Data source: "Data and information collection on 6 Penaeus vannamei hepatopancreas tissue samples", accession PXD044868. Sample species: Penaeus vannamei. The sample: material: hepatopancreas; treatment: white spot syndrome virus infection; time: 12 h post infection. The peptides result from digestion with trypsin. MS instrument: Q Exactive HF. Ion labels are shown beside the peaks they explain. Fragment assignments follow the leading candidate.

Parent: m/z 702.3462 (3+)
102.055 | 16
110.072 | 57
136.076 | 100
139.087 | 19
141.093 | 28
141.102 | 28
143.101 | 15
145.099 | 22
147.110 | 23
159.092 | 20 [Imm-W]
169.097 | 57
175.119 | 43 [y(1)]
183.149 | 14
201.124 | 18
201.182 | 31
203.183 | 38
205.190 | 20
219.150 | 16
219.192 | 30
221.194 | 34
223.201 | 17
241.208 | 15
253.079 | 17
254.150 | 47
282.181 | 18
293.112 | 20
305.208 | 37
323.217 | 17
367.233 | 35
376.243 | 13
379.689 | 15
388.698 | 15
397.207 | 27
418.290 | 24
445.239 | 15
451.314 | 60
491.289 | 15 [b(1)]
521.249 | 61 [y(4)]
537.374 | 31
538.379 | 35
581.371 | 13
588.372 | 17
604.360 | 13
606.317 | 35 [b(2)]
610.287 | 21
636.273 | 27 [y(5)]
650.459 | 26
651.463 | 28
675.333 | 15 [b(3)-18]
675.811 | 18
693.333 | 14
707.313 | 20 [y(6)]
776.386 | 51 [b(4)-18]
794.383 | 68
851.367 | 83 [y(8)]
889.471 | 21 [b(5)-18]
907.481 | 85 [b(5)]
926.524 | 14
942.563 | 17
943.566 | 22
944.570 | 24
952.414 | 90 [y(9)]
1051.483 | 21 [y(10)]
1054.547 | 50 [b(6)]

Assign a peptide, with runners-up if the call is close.
[iTRAQ8plex]-WDSTLFVTGSADQSMR
Conf.: 99%
Other candidates: -

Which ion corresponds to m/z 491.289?
Ion: b(1). m/z: 491.289. Corresponds to the first residue (W), charge 1+.

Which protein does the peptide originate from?
Eukaryotic translation initiation factor 3 subunit I (C7M84_007780, A0A423TBG6), residues 62 to 77; the same sequence is also encoded elsewhere (other genes: 1).